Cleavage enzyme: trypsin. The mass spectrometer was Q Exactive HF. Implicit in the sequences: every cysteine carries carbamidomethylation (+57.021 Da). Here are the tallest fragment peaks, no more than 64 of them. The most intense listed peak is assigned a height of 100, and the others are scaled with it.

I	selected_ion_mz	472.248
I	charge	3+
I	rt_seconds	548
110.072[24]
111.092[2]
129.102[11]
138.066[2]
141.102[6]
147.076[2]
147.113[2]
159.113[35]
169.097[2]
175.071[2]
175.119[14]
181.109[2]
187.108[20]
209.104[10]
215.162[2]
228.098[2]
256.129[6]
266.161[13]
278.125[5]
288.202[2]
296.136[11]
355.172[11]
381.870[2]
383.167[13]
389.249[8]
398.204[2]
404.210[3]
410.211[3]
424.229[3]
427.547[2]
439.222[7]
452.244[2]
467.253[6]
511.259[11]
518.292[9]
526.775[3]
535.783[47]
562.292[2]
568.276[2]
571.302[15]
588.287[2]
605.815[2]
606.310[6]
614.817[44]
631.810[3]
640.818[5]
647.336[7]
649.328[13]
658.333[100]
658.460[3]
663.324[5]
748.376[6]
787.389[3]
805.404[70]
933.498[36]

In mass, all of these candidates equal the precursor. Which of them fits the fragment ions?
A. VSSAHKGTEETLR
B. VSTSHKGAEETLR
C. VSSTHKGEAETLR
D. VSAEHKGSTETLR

A, which is VSSAHKGTEETLR. How many b and y ions match? 14 for A, 9 for B, 9 for C and 7 for D.

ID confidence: 0.99
Peaks accounted for:
658.333,y(12)²⁺
805.404,y(7)
535.783,y(9)²⁺
614.817,y(11)²⁺
933.498,y(8)
159.113,a(2)
110.072,imm(H)
187.108,b(2)
571.302,y(10)²⁺
175.119,y(1)
649.328,y(12)-H2O²⁺
266.161,int(HK)
383.167,int(SSAH)
296.136,int(SAH)
209.104,int(AH)
518.292,y(4)
389.249,y(3)
439.222,y(12)³⁺
647.336,y(5)
467.253,y(8)²⁺
748.376,y(6)
256.129,b(3)-H2O
606.310,y(11)-NH3²⁺
278.125,int(SAH-H2O)
526.775,y(9)-H2O²⁺
424.229,int(SAHK)
410.211,y(11)³⁺
787.389,y(7)-H2O
288.202,y(2)
147.076,int(SS-CO)
605.815,y(11)-H2O²⁺
169.097,b(2)-H2O
181.109,int(AH-CO)
562.292,y(10)-H2O²⁺
175.071,int(SS)